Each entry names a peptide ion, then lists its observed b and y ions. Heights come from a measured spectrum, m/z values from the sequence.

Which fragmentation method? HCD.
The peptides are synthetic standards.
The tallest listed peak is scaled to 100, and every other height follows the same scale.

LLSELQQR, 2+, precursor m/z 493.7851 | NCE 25
175.119 4 y1
227.175 39 b2
303.178 4 y2
314.207 4 b3
380.701 9 y6(2+)
431.236 9 y3
437.243 7 y7(2+)
443.250 4 b4
544.320 15 y4
673.363 11 y5
760.395 100 y6
873.479 7 y7

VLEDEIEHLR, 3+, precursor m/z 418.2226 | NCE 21
175.119 3 y1
213.160 19 b2
277.656 1 y4(2+)
288.203 3 y2
334.198 2 y5(2+)
342.202 1 b3
398.719 4 y6(2+)
425.262 6 y3
456.233 15 y7(2+)
457.229 1 b4
483.232 1 b8(2+)
520.754 100 y8(2+)
554.305 9 y4
577.296 57 y9(2+)
586.272 1 b5
667.389 3 y5
699.356 1 b6
796.431 2 y6
911.458 3 y7
1040.501 1 y8

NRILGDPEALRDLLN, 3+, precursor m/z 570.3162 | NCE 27
133.061 36 y1
246.145 6 y2
271.151 1 b2
335.188 2 b6(2+)
383.714 3 b7(2+)
407.743 1 y7(2+)
448.235 4 b8(2+)
483.754 2 b9(2+)
497.319 3 b4
520.790 9 y9(2+)
554.341 1 b5
618.346 3 b11(2+)
630.357 4 y5
669.368 33 b6
675.860 17 b12(2+)
732.402 45 b13(2+)
743.441 6 y6
766.421 2 b7
788.944 100 b14(2+)
797.949 1 y14(2+)
814.478 9 y7
895.463 4 b8
943.521 1 y8
966.500 2 b9
1040.573 1 y9

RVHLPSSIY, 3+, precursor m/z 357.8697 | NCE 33
182.081 67 y1
197.121 5 b3(2+)
253.664 13 b4(2+)
256.177 4 b2
302.190 12 b5(2+)
345.706 11 b6(2+)
389.222 2 b7(2+)
393.236 56 b3
506.320 100 b4
690.405 6 b6
777.437 17 b7

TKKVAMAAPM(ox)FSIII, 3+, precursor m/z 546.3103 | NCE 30
132.102 100 y1
230.150 11 b2
245.186 59 y2
523.280 47 b10(2+)
596.815 27 b11(2+)
640.331 58 b12(2+)
696.873 64 b13(2+)
730.428 19 b7
753.415 31 b14(2+)
801.465 32 b8

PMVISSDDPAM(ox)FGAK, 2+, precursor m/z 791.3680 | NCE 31
147.113 8 y1
218.150 3 y2
229.101 100 b2
275.171 9 y3
328.169 87 b3
422.240 15 y4
441.253 13 b4
528.285 5 b5
569.275 4 y5
615.317 1 b6
640.312 1 y6
737.365 42 y7
845.371 5 b8
852.392 7 y8
967.419 6 y9
1054.451 13 y10
1141.483 35 y11
1254.567 19 y12
1353.635 14 y13
1484.676 3 y14